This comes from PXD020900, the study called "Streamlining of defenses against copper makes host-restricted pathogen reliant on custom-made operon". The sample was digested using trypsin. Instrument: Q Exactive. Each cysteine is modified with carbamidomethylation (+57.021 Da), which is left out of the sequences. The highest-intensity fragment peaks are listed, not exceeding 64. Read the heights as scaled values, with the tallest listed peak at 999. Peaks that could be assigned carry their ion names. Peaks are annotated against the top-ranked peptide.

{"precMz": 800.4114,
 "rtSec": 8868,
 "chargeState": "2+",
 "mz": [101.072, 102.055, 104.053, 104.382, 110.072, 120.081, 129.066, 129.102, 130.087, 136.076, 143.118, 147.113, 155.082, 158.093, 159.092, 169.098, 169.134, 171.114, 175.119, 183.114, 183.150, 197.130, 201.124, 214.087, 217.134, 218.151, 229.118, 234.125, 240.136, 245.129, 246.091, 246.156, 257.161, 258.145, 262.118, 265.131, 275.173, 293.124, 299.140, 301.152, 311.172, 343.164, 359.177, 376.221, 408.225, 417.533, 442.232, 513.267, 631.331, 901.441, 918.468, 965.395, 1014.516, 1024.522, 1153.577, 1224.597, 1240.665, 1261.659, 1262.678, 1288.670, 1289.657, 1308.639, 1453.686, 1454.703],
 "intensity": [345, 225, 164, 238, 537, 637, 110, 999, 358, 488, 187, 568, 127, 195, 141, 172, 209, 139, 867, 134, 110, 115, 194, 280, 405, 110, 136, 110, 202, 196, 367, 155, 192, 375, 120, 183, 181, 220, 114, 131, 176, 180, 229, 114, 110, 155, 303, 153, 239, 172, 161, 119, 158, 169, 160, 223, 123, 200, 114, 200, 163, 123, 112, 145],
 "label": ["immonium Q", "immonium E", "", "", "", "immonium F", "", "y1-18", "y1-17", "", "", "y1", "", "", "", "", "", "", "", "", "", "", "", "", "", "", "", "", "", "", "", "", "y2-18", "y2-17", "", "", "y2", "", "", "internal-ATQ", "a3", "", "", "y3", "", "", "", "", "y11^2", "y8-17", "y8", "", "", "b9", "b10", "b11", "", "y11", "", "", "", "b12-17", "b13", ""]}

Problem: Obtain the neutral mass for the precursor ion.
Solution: Subtract 1.00728 from the m/z and multiply the result by 2: 1598.808 Da.

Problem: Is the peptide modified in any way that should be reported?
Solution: Yes (cyclisation to pyroglutamate on the N-terminus).

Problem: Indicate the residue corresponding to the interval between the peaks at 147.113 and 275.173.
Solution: Taking the difference yields 128.060, in agreement with glutamine (Q), residue mass 128.059.

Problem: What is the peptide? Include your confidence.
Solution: [-17.0265]-QNLPFVARDEATQK
Probability: 99%
Other possibilities: none

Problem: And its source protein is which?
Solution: Transketolase (tkt, A0ABR4R9H4), residues 549 to 562.

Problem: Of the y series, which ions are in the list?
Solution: y1, y2, y3, y8 and y11.